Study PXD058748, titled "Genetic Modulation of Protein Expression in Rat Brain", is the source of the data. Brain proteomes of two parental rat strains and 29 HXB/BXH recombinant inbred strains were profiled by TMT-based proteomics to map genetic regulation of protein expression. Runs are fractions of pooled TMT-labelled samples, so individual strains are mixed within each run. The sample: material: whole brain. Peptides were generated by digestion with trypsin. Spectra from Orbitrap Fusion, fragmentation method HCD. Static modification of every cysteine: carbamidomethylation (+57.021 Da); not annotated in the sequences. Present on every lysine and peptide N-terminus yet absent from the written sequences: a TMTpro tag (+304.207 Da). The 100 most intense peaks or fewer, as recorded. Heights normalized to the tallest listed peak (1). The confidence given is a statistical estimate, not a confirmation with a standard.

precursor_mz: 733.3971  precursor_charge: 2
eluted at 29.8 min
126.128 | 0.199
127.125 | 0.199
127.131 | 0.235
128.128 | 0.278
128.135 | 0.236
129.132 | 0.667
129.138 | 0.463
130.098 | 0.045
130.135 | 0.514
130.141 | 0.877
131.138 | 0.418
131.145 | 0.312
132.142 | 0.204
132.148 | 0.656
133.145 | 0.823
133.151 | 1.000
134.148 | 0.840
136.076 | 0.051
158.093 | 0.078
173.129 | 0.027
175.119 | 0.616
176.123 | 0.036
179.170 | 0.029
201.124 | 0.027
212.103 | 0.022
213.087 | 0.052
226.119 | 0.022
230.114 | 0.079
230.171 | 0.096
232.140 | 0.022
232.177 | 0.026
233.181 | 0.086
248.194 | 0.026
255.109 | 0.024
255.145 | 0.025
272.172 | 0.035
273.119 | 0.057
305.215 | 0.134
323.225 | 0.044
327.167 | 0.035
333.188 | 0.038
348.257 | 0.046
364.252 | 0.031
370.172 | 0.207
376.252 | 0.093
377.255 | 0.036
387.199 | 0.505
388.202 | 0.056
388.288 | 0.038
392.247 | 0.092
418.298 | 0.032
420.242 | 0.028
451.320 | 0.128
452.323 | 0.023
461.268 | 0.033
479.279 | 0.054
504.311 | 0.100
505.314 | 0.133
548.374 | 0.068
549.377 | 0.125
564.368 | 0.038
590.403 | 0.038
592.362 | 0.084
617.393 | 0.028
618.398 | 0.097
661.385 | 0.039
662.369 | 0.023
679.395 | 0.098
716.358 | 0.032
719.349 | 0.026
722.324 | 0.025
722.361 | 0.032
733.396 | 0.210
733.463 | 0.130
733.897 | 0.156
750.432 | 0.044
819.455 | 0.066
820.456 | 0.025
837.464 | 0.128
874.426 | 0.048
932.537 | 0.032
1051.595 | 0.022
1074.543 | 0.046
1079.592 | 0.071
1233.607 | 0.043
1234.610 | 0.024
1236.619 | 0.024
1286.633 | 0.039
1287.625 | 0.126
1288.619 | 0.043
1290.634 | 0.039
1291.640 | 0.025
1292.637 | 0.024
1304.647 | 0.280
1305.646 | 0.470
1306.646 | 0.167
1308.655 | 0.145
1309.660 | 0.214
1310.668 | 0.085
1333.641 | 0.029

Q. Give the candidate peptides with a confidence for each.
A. SSLSASLEPDR, confident

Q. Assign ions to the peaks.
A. 126.13 -> reporter, 127.13 -> reporter, 127.13 -> reporter, 128.13 -> reporter, 128.14 -> reporter, 129.13 -> reporter, 129.14 -> reporter, 130.14 -> reporter, 130.14 -> reporter, 131.14 -> reporter, 131.15 -> reporter, 132.14 -> reporter, 132.15 -> reporter, 133.15 -> reporter, 133.15 -> reporter, 134.15 -> reporter, 158.09 -> y1-17, 175.12 -> y1, 176.12 -> y1+i, 273.12 -> y2-17, 305.22 -> whole tag, 364.25 -> a1, 370.17 -> y3-17, 387.20 -> y3, 388.20 -> y3+i, 392.25 -> b1, 461.27 -> b2-18, 479.28 -> b2, 564.37 -> a3, 592.36 -> b3, 661.39 -> b4-18, 679.40 -> b4, 716.36 -> y6, 733.40 -> precursor^2, 733.90 -> precursor^2+i, 750.43 -> b5, 819.46 -> b6-18, 820.46 -> b6-18+i, 837.46 -> b6, 874.43 -> y8, 932.54 -> b7-18, 1051.60 -> a8, 1074.54 -> y10, 1079.59 -> b8

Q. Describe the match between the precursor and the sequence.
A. A theoretical m/z of 733.3945 puts the error at +3.5 ppm.

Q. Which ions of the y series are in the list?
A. y1, y3, y6, y8 and y10.

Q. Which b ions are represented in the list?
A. b1, b2, b3, b4, b5, b6 and b8.